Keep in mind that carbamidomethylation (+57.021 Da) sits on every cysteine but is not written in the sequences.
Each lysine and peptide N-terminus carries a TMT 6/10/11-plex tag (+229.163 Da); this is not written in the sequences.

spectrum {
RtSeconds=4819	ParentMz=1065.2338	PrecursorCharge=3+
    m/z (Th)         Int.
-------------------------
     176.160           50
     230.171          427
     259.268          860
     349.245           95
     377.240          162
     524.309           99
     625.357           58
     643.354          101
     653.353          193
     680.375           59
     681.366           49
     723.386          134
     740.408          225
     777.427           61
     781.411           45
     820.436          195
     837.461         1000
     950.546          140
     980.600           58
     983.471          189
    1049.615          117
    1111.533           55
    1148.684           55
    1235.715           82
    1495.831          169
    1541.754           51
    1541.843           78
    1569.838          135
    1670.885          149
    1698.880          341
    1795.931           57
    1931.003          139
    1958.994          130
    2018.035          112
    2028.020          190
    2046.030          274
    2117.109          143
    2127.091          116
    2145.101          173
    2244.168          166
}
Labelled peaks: 643.354 = y6, 740.408 = y7, 837.461 = y8, 950.546 = y9, 1049.615 = y10, 1148.684 = y11, 1235.715 = y12, 1495.831 = y14, 377.240 = b1, 524.309 = b2, 653.353 = b3, 781.411 = b5, 983.471 = b7, 1111.533 = b8, 1569.838 = b10, 1698.880 = b11, 1795.931 = b12, 1958.994 = b13, 2046.030 = b14, 2145.101 = b15, 2244.168 = b16, 723.386 = y7-NH3, 820.436 = y8-NH3, 2028.020 = b14-H2O, 2127.091 = b15-H2O, 349.245 = a1, 625.357 = a3, 1541.843 = a10, 1670.885 = a11, 1931.003 = a13, 2018.035 = a14, 2117.109 = a15, 230.171 = cleaved tag
Top candidate: FFEAGSDQTKEPYSVVIPPPNVTGR [very strong]
Formula: C140[13C]8H227N33[15N]2O43
Calculated mass: 3192.6861 Da
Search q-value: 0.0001
Protein's organism: Bacillus subtilis
Observed mass: 3192.680 Da
Residues whose order the peaks leave open: A4-G5, S6-D7, T9-K10, P20-R25

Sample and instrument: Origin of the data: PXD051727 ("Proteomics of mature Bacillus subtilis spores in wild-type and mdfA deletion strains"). The sample analysed here came from Bacillus subtilis PY79. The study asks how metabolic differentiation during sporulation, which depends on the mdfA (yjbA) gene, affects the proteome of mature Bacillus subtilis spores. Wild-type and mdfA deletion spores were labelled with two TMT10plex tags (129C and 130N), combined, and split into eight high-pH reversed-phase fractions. The peptides come from proteins digested with trypsin. Instrument of acquisition: Orbitrap Fusion.